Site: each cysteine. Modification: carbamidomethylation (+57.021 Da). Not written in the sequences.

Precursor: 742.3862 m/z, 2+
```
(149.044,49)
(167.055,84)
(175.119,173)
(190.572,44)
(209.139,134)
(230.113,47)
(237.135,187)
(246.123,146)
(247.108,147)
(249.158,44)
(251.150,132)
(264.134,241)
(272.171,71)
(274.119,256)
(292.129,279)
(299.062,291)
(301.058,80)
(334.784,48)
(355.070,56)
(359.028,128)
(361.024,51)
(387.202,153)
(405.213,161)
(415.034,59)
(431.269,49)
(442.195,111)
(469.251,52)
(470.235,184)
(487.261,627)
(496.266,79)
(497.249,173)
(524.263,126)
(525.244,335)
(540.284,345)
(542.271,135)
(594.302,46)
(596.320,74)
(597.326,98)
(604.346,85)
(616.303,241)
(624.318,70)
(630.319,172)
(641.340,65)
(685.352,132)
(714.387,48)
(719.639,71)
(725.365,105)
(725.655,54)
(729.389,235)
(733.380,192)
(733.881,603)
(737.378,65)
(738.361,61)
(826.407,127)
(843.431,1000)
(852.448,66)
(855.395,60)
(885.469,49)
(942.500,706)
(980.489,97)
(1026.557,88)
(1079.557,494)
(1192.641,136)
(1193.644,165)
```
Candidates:
- QYIHVNIEPTNR (prob. 0.99)
Theoretical neutral mass: 1482.7579 Da
Share of listed intensity explained: 68%
Neutral mass: 1482.758 Da
Ion assignments: 843.431 y7, 942.500 y8, 487.261 y4, 1079.557 y9, 540.284 y9^2, 525.244 b4-17, 292.129 b2, 274.119 b2-18, 264.134 a2, 616.303 y5, 729.389 y6, 733.380 prec-18^2, 237.135 int HV, 470.235 y4-17, 175.119 y1, 1193.644 y10 13C, 405.213 b3, 387.202 b3-18, 1192.641 y10, 542.271 b4, 209.139 int HV-28, 251.150 int IH, 826.407 y7-17, 524.263 b4-18, 442.195 int EPTN, 980.489 b8-17, 624.318 b5-17, 737.378 b6-18, 641.340 b5, 738.361 b6-17, 469.251 y4-18

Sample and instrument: Digestion was done with trypsin. The data come from Orbitrap Fusion.